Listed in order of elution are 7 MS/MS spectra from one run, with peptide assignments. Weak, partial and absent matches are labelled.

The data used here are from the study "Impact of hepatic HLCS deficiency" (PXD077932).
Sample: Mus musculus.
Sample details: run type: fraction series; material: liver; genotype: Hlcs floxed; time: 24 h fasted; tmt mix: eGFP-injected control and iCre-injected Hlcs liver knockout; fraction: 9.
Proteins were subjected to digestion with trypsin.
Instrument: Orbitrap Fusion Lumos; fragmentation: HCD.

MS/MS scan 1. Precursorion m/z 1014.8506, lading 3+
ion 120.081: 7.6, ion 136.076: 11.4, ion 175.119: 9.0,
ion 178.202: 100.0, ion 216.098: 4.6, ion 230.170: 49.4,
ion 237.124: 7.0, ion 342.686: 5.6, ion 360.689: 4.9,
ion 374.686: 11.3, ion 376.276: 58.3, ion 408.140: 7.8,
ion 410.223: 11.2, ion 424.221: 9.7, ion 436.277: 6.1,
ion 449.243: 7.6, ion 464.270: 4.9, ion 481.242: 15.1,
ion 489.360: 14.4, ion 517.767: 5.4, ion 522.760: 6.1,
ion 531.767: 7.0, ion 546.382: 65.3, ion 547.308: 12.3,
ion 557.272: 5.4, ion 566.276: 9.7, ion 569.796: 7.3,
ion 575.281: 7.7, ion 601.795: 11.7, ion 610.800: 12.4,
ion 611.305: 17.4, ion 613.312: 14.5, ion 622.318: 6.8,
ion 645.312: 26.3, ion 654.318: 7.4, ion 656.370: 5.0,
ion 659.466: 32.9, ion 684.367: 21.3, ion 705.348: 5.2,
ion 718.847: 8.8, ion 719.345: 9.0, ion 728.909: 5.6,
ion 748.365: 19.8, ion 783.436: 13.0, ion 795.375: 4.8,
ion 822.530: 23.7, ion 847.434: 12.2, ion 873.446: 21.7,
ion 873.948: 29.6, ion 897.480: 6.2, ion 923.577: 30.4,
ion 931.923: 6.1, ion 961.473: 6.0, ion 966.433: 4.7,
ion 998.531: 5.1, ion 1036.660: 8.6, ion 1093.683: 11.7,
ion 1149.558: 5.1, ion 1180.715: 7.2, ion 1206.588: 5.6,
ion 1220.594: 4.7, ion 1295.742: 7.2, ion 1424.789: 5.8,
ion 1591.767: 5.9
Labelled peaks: 120.081: imm. F, 136.076: imm. Y, 216.098: int. NT, 230.170: intact tag, 374.686: b4++, 376.276: y1+, 408.140: int. YED, 424.221: b5++, 436.277: a2+, 464.270: b2+, 481.242: b6++, 489.360: y2+, 522.760: b7-H2O++, 531.767: b7++, 546.382: y3+, 547.308: b3-CH4SO+, 566.276: b8-H2O++, 575.281: b8++, 601.795: b9-H2O++, 610.800: b9++, 611.305: b3+, 645.312: b10-H2O++, 654.318: b10++, 659.466: y4+, 684.367: b4-CH4SO+, 718.847: b11-H2O++, 719.345: b11-H2O++ M+1, 748.365: b4+, 783.436: b5-CH4SO+, 822.530: y5+, 847.434: b5+, 897.480: b6-CH4SO+, 923.577: y6+, 961.473: b6+, 998.531: b7-CH4SO+, 1036.660: y7+, 1093.683: y8+, 1149.558: b8+, 1180.715: y9+, 1220.594: b9+, 1295.742: y10+, 1424.789: y11+
Top candidate: (+229.16)-SFM(+15.99)HVNTSASFYEDSGITYLGIK(+229.16) selected as M+1
Reliability: near certain, 99%
Modifications: a TMT 6/10/11-plex tag on the N-terminus, oxidation on M3 and a TMT 6/10/11-plex tag on K23
Chemical formula: C132[13C]8H211N29[15N]2O42S
Source protein: Dual specificity protein phosphatase 3 (Dusp3, Q9D7X3)
Observed mass: 3041.530 Da (M+1 peak)

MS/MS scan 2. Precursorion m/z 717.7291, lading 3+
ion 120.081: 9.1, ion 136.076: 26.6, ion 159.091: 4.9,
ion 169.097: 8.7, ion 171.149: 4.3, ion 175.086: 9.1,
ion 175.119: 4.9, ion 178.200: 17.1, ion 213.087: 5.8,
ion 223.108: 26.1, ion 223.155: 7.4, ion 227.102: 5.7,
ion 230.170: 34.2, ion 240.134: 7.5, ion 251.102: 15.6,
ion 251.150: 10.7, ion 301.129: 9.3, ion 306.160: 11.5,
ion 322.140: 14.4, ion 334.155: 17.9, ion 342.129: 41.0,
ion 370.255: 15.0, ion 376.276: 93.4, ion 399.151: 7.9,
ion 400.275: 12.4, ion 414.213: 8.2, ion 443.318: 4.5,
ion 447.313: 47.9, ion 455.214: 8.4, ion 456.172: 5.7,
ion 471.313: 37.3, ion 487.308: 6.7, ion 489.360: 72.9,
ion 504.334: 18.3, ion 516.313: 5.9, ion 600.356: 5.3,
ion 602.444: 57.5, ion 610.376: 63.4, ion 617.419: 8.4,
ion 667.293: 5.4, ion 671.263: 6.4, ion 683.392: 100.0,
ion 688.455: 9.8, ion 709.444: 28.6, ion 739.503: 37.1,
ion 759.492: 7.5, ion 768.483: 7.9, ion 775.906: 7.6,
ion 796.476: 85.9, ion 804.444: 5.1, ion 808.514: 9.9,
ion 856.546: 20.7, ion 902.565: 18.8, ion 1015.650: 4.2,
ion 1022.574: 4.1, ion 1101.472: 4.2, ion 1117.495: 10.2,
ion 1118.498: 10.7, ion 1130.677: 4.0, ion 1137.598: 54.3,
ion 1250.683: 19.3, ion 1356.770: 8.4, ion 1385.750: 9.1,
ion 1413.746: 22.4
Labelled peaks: 120.081: imm. F, 136.076: imm. Y, 159.091: imm. W, 230.170: intact tag, 306.160: a2+, 334.155: b2+, 376.276: y1+, 399.151: int. PDAD, 447.313: y2+, 610.376: y3+, 709.444: y4+, 808.514: y5+, 1117.495: b10+, 1118.498: b10+ M+1
Top candidate: FWITNGPDADILVVYAK(+229.16)
Reliability: very likely, 90%
Modifications: a TMT 6/10/11-plex tag on K17
Chemical formula: C100[13C]4H156N21[15N]O27
Precursor mass error: +1.9 ppm
Source protein: Isovaleryl-CoA dehydrogenase, mitochondrial (Ivd, Q9JHI5)
Observed mass: 2150.165 Da

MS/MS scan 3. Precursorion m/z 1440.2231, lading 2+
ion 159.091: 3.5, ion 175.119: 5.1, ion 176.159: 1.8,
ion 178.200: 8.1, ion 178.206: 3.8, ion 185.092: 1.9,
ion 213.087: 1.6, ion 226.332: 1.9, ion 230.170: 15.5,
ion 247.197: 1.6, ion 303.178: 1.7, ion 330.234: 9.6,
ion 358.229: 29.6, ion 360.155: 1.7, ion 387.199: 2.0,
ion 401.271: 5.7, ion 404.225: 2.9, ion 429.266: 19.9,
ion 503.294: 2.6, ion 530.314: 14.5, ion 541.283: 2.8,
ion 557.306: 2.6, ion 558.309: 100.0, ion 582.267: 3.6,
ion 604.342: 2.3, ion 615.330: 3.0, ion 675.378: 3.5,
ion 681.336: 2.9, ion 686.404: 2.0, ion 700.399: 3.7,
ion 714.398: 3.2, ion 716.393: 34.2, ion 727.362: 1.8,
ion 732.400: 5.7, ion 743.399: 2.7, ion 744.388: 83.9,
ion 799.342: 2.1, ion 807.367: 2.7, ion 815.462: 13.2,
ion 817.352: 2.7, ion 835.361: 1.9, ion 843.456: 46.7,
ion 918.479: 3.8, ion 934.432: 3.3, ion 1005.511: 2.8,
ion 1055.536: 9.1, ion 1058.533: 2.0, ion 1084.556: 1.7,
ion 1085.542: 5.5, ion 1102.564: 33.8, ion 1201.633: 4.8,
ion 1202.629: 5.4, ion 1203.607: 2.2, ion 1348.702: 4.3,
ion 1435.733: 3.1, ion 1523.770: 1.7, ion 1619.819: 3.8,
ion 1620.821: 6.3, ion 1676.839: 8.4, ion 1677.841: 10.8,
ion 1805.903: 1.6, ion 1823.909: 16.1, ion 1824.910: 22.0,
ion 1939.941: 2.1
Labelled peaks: 159.091: imm. W, 175.119: y1+, 185.092: int. PS, 213.087: int. PD, 230.170: intact tag, 303.178: y3+, 330.234: a1+, 358.229: b1+, 360.155: int. PDF, 387.199: y4-NH3+, 401.271: a2+, 404.225: y4+, 429.266: b2+, 503.294: y5+, 530.314: a3+, 541.283: b3-NH3+, 558.309: b3+, 604.342: y6+, 675.378: y7+, 716.393: a4+, 727.362: b4-NH3+, 732.400: y8+, 744.388: b4+, 815.462: a5+, 843.456: b5+, 918.479: y9+, 1005.511: y10+, 1055.536: b7+, 1084.556: y11-H2O+, 1085.542: y11-NH3+, 1102.564: y11+, 1201.633: y12+, 1202.629: y12+ M+1, 1348.702: y13+, 1435.733: y14+, 1619.819: y16+, 1620.821: y16+ M+1, 1676.839: y17+, 1677.841: y17+ M+1, 1805.903: y18-H2O+, 1823.909: y18+, 1824.910: y18+ M+1
Top candidate: (+229.16)-QAEWVPDFGPSSFVPSWGATVTGAR selected as M+1
Reliability: near certain, 99%
Modifications: a TMT 6/10/11-plex tag on the N-terminus
Chemical formula: C130[13C]4H193N32[15N]O38
Source protein: Formimidoyltransferase-cyclodeaminase (Ftcd, Q91XD4)
Observed mass: 2878.432 Da (M+1 peak)

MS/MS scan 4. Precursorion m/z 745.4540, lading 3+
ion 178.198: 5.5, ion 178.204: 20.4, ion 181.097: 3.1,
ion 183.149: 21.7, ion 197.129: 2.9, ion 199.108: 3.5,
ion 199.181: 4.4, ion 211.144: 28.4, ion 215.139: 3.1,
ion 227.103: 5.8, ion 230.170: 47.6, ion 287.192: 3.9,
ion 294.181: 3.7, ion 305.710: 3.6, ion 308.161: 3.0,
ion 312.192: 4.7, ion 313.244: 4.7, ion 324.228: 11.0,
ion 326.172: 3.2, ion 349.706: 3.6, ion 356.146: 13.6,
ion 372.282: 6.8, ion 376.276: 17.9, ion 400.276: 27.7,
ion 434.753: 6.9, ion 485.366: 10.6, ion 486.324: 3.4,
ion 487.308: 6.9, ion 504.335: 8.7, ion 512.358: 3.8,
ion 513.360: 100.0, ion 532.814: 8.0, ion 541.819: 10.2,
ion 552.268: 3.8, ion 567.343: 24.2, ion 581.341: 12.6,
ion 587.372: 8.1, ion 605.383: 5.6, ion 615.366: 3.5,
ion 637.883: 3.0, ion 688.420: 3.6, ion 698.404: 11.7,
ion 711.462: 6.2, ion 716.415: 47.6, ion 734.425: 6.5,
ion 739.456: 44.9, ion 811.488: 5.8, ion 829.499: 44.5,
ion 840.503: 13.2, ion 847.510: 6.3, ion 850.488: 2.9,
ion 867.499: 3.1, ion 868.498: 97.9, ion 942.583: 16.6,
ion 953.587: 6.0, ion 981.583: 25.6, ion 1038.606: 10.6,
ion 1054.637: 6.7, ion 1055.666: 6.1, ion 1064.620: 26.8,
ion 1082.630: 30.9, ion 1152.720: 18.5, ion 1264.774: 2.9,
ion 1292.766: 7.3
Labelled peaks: -
Top candidate: unknown
Observed mass: 2233.340 Da

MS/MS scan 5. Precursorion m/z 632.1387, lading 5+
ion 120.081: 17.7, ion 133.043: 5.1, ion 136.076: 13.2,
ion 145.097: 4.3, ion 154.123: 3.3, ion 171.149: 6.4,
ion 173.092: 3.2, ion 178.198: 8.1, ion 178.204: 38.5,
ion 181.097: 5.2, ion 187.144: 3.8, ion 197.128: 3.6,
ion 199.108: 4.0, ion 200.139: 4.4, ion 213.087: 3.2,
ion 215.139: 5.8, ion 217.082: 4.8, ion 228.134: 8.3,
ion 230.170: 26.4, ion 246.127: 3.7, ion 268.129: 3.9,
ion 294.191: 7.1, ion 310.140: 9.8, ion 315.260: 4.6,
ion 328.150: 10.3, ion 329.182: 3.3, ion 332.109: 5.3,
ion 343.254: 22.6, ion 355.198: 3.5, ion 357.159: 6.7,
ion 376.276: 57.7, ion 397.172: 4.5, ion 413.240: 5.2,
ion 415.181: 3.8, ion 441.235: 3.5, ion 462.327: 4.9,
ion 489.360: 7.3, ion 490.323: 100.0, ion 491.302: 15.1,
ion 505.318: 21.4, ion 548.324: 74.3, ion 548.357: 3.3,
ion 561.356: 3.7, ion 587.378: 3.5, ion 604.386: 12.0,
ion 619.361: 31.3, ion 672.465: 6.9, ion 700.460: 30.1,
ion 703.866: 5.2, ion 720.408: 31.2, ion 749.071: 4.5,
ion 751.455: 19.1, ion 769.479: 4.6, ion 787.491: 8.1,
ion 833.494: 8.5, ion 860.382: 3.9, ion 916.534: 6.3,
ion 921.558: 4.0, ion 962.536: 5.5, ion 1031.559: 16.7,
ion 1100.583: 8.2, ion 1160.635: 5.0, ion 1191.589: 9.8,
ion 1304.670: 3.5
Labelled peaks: 120.081: imm. F, 133.043: imm. C(cam), 136.076: imm. Y, 145.097: int. TA-CO, 173.092: int. TA, 181.097: int. PT-H2O, 187.144: int. LT-CO, 197.128: int. LT-H2O, 199.108: int. PT, 200.139: int. LN-CO, 215.139: int. LT, 217.082: int. SE, 228.134: int. LN, 230.170: intact tag, 310.140: int. PTE-H2O, 315.260: a1+, 328.150: int. PTE, 329.182: int. TLN, 332.109: int. SED, 343.254: b1+, 376.276: y1+, 415.181: int. SPTE, 441.235: int. PTEI, 462.327: a2+, 490.323: b2+, 491.302: y2+, 548.324: y3+, 587.378: b3+, 619.361: y4+, 672.465: a4+, 700.460: b4+, 720.408: y5+, 769.479: b5-H2O+, 787.491: b5+, 833.494: y6+, 916.534: b6+, 962.536: y7+, 1031.559: b7+, 1160.635: y9+, 1191.589: b8+, 1304.670: b9+
Top candidate: (+229.16)-IFPISEDC(+57.02)LTLNIYSPTEITAGDK(+229.16) selected as M+1
Reliability: near certain, 99%
Modifications: a TMT 6/10/11-plex tag on the N-terminus, carbamidomethylation on C8 and a TMT 6/10/11-plex tag on K24
Chemical formula: C136[13C]8H229N29[15N]2O45S
Observed mass: 3155.657 Da (M+1 peak)

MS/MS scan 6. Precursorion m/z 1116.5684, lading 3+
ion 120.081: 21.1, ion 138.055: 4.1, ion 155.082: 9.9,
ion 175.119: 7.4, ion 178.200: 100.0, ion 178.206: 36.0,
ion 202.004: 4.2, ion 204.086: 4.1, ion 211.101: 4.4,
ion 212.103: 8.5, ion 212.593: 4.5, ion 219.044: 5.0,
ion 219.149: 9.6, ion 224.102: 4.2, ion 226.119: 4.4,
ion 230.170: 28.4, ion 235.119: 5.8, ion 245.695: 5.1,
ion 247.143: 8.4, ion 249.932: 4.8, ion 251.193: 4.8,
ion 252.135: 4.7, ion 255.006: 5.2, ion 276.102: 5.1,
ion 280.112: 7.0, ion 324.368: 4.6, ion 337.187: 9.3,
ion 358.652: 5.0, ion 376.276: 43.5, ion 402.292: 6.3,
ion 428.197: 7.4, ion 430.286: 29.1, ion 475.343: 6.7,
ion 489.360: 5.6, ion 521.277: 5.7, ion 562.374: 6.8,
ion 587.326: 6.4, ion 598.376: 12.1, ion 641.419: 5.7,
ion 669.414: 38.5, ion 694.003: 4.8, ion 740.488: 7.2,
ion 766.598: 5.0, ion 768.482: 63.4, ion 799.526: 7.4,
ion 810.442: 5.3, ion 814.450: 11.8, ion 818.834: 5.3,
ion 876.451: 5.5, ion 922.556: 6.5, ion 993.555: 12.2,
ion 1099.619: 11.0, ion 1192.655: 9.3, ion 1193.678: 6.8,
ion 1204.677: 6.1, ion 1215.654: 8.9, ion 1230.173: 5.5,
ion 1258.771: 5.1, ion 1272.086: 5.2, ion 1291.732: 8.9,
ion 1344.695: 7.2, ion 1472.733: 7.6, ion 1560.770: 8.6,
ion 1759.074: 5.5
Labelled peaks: 120.081: imm. F, 175.119: y1+, 230.170: intact tag, 276.102: int. GMS, 402.292: a2+, 428.197: int. PGIC(+57.02), 430.286: b2+, 587.326: y5+, 598.376: b4+, 641.419: a5+, 669.414: b5+, 740.488: a6+, 768.482: b6+, 814.450: y7+, 922.556: b8+, 1099.619: y10+, 1472.733: y13+
Top candidate: (+229.16)-TVPAAVPGIC(+57.02)FLSGGMSEEDATLNLNAINR selected as M+1
Reliability: likely, 70%
Competing matches: something unlisted, long shot, 30%
Observed mass: 3346.683 Da (M+1 peak)

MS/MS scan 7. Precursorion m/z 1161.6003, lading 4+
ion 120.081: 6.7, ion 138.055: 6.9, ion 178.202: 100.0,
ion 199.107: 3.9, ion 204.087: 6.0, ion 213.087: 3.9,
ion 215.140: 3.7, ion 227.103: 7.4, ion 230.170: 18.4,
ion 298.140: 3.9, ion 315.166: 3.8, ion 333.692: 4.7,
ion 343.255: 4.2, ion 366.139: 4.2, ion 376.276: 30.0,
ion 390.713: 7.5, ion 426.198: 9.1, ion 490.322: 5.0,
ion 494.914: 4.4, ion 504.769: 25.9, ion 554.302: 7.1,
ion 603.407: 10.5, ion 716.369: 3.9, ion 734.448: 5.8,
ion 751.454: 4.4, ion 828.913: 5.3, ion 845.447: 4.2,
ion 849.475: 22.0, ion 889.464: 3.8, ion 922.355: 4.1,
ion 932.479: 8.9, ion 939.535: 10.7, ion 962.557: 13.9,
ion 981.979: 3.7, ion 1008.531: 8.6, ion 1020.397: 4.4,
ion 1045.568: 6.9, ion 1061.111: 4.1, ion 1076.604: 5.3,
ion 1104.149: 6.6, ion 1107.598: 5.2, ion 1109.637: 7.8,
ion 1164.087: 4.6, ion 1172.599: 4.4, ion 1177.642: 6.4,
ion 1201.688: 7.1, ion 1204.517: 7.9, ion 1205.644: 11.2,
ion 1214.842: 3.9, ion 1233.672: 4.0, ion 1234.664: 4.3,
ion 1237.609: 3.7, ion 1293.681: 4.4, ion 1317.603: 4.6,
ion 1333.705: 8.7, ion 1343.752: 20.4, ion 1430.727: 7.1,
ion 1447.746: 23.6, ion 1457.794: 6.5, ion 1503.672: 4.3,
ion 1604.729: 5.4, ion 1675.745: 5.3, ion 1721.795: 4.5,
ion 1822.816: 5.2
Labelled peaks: 120.081: imm. F, 230.170: intact tag, 298.140: int. PEA, 315.166: int. SLN, 343.255: b1+, 376.276: y1+, 426.198: int. PEAQ, 490.322: b2+, 603.407: b3+, 734.448: b4+, 751.454: y4+, 849.475: b5+, 939.535: y6+, 962.557: b6+, 1076.604: b7+, 1109.637: y8+, 1164.087: y20-NH3++, 1172.599: y20++, 1177.642: a8+, 1205.644: b8+, 1333.705: b9+, 1343.752: y10+, 1430.727: b10-NH3+, 1447.746: b10+, 1457.794: y11+
Top candidate: (+229.16)-IFLMDLNEQNPEAQALEISGGLDQESLNPHGISTFIDK(+229.16) selected as M+1
Reliability: very likely, 90%
Modifications: a TMT 6/10/11-plex tag on the N-terminus and a TMT 6/10/11-plex tag on K38
Chemical formula: C199[13C]8H327N49[15N]2O67S
Source protein: Serum paraoxonase/lactonase 3 (Pon3, Q62087)
Observed mass: 4642.372 Da (M+1 peak)